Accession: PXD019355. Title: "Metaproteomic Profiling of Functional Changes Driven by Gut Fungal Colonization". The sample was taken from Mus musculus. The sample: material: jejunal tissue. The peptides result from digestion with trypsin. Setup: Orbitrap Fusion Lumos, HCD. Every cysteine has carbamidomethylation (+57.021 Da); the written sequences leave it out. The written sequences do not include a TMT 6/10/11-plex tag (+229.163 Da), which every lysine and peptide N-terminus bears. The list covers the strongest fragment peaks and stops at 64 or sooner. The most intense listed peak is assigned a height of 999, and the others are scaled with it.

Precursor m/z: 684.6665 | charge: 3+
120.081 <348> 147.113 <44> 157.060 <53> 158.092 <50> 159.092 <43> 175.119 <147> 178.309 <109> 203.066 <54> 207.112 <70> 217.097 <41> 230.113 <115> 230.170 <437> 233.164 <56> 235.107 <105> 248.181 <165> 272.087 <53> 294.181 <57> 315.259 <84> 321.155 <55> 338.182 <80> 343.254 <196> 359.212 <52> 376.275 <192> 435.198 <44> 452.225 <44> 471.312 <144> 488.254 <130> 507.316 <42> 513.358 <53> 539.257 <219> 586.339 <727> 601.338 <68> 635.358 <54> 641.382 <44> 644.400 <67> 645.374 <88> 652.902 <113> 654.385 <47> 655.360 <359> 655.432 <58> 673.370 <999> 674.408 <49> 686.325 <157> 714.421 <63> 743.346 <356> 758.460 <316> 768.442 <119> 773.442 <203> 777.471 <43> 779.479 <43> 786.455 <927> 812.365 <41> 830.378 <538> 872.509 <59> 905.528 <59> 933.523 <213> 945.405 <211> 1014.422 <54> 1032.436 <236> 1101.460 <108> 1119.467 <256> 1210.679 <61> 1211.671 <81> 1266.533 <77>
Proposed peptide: LQDSLFSSDSGFSNYR
Estimated confidence: 0.99
Modifications: only the fixed ones; Precursor mass error: -1.1 ppm; Share of listed intensity explained: 78%; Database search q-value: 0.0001; Protein match: Diacylglycerol O-acyltransferase 1 (Dgat1, Q9Z2A7); Residues: 80-95; Organism: Mus musculus; Observed mass: 2050.978 Da; Residues the ladder does not order: none
Peak identities:
| m/z | ion |
|---|---|
| 120.081 | imm F |
| 158.092 | y1-NH3+ |
| 175.119 | y1+ |
| 203.066 | int(DS) |
| 207.112 | int(FS-CO) |
| 217.097 | int(FS-H2O) |
| 230.170 | whole tag |
| 235.107 | int(FS) |
| 315.259 | a1+ |
| 321.155 | y2-NH3+ |
| 338.182 | y2+ |
| 343.254 | b1+ |
| 435.198 | y3-NH3+ |
| 452.225 | y3+ |
| 471.312 | b2+ |
| 539.257 | y4+ |
| 586.339 | b3+ |
| 645.374 | a4+ |
| 655.360 | b4-H2O+ |
| 673.370 | b4+ |
| 686.325 | y5+ |
| 743.346 | y6+ |
| 758.460 | a5+ |
| 768.442 | b5-H2O+ |
| 786.455 | b5+ |
| 812.365 | y7-H2O+ |
| 830.378 | y7+ |
| 905.528 | a6+ |
| 933.523 | b6+ |
| 945.405 | y8+ |
| 1014.422 | y9-H2O+ |
| 1032.436 | y9+ |
| 1101.460 | y10-H2O+ |
| 1119.467 | y10+ |
| 1266.533 | y11+ |